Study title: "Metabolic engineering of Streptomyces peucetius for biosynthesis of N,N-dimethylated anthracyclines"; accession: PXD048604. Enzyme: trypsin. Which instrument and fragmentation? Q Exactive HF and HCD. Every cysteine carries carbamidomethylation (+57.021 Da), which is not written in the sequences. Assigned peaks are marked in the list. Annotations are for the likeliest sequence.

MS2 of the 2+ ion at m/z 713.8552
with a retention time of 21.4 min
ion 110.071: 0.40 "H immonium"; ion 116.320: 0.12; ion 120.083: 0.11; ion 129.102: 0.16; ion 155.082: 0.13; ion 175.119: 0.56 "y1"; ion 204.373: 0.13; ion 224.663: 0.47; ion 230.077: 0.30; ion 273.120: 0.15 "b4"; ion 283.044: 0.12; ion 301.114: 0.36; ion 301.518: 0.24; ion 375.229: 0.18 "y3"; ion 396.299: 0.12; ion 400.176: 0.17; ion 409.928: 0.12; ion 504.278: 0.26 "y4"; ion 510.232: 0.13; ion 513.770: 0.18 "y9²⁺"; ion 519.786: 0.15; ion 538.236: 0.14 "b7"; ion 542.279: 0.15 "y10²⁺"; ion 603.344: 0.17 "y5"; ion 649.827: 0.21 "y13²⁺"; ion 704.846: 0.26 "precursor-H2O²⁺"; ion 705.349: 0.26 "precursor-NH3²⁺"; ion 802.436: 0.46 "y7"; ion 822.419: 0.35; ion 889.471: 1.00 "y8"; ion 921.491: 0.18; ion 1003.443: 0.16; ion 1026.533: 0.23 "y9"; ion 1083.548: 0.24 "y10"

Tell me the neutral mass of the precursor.
The value is 1425.696 Da, the product of (m/z − 1.00728) and 2.

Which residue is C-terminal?
R (arginine).

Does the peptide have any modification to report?
No modifications to list.

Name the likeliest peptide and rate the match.
GASGAGHSAQVESLR (confident, 99%)

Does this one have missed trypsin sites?
The peptide contains none.

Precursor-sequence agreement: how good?
Theory gives m/z 713.8553; the error is then -0.1 ppm.

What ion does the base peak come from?
The ion observed at m/z 889.471 is y8. It represents the last 8 residues (SAQVESLR), charge 1+.